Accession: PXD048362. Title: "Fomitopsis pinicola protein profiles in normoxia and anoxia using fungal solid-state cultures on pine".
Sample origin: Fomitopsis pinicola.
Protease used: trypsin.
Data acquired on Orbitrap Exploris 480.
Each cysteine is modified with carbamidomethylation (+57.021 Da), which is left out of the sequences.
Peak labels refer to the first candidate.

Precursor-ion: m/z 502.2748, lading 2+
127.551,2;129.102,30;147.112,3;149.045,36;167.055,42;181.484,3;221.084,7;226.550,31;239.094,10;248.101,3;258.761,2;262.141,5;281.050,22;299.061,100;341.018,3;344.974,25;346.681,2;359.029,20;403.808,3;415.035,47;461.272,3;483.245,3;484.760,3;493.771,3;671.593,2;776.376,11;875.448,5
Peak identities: 129.102: y1-H2O, 147.112: y1, 262.141: y2, 461.272: y4, 493.771: precursor-NH3++, 776.376: y7, 875.448: y8
Match: KVAEDKADK
ID confidence: probable, 90%
Precursor neutral mass: 1002.535 Da
Order not shown by the fragments: A3-D5, K6-A7